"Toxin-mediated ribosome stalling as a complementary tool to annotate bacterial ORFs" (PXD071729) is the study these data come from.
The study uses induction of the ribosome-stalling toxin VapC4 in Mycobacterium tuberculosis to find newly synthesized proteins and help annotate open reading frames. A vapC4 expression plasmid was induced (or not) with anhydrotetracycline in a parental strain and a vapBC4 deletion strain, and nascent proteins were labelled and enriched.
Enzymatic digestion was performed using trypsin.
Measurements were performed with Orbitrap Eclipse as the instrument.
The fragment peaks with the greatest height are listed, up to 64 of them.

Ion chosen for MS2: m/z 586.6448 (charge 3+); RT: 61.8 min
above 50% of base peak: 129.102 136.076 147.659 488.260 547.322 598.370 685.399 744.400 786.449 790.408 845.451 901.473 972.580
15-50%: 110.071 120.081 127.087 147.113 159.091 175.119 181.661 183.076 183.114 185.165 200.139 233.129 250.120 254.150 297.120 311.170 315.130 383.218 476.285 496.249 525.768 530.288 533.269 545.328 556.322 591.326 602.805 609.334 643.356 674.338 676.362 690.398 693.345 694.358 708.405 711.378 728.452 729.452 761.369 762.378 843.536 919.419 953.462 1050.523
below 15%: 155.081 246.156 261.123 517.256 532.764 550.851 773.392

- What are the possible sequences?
  TVHGTIVPYNEATTVR (almost certain)

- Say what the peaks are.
  175.12 is y1, 476.29 is y4, 547.32 is y5, 676.36 is y6, 790.41 is y7, 953.46 is y8, 1050.52 is y9, 525.77 is y9++, 496.25 is b5, 609.33 is b6, 708.41 is b7, 530.29 is y5-NH3, 773.39 is y7-NH3, 517.26 is y9-NH3++, 183.11 is b2-H2O, 591.33 is b6-H2O, 690.40 is b7-H2O, 533.27 is b10-NH3++, 297.12 is int. NEA-H2O, 315.13 is int. NEA, 110.07 is immonium H, 136.08 is immonium Y

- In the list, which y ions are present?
  y1, y4, y5, y6, y7, y8 and y9.

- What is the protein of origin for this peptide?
  Probable PhiRv1 phage protein (Rv1577c, O06613), residues 11 to 26.

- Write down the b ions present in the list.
  b5, b6 and b7.

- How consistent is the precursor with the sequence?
  m/z (calc) = 586.6442; error = +1.0 ppm.